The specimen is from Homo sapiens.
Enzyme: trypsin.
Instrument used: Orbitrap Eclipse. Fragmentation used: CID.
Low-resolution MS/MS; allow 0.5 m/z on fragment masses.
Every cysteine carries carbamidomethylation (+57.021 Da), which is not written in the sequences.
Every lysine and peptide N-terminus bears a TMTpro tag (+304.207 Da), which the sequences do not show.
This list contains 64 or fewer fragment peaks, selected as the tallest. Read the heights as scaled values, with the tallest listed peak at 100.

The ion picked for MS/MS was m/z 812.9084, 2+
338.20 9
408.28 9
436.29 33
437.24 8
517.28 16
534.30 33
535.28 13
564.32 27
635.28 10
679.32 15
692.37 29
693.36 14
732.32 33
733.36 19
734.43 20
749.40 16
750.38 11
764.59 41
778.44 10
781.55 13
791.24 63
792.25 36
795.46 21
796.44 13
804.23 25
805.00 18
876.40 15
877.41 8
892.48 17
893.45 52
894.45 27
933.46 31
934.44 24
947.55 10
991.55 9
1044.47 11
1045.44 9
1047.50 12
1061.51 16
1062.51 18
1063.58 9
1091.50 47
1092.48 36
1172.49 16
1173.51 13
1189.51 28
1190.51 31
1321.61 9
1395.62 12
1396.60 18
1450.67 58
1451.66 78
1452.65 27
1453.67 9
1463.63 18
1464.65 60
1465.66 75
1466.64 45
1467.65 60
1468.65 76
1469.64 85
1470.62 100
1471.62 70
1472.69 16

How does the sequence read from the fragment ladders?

Since the precursor at m/z 812.9084 has charge 2+, its neutral mass is 1623.802 Da.

y-ion ladder, read starting at the C-terminus, from H2O plus a proton (19.018):
y? 437.24: +418.22 = an unread stretch
y? 534.30: +97.06 = P
y? 635.28: +100.98 = T
y? 732.32: +97.04 = P
y? 876.40: +144.08 = perhaps G + S (order unknown)
y? 933.46: +57.06 = G
y? 1061.51: +128.05 = Q
y? 1189.51: +128.00 = Q
Difference between MH+ and the last y ion: 435.30 = M with the terminal +304.21

From the N-terminus, the b series, with one proton (1.007) as its origin:
b1 436.29: +435.28 = M with the terminal +304.21
b2 564.32: +128.03 = Q
b3 692.37: +128.05 = Q
b4 749.40: +57.03 = G
b6 893.45: +144.05 = perhaps G + S (order unknown)
b8 1091.50: +198.05 = perhaps P + T, or V + V (order unknown)
b? 1450.67: +359.17 = an unread stretch
Last b ion to whole peptide (MH+, less water): 156.13 = R

Across the two ladders, b 1450.67 to the complement of y 437.24: 262.09 = perhaps D + F, or D + M(+15.99), or M + M, or V + Y (order unknown)

Result: MQQG[gap 144.05]PTP[gap 262.09]R, incomplete where a mass is shown.

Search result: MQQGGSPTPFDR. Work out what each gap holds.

The gap of 144.05 is GS, calculated 144.053.
The gap of 262.09 is FD, calculated 262.095.
Its calculated mass is 1623.800 Da, and the precursor gives 1623.802.

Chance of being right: 99%
Fragment matches: 408.28 -> a1; 436.29 -> b1; 437.24 -> y3; 517.28 -> y4-NH3; 534.30 -> y4; 535.28 -> y4 isotope; 564.32 -> b2; 635.28 -> y5; 692.37 -> b3; 693.36 -> b3 isotope; 732.32 -> y6; 733.36 -> y6 isotope; 749.40 -> b4; 778.44 -> a5; 804.23 -> p-H2O++; 876.40 -> y8; 877.41 -> y8 isotope; 893.45 -> b6; 894.45 -> b6 isotope; 933.46 -> y9; 1044.47 -> y10-NH3; 1045.44 -> y10-NH3 isotope; 1061.51 -> y10; 1091.50 -> b8; 1092.48 -> b8 isotope; 1172.49 -> y11-NH3; 1173.51 -> y11-NH3 isotope; 1189.51 -> y11; 1450.67 -> b11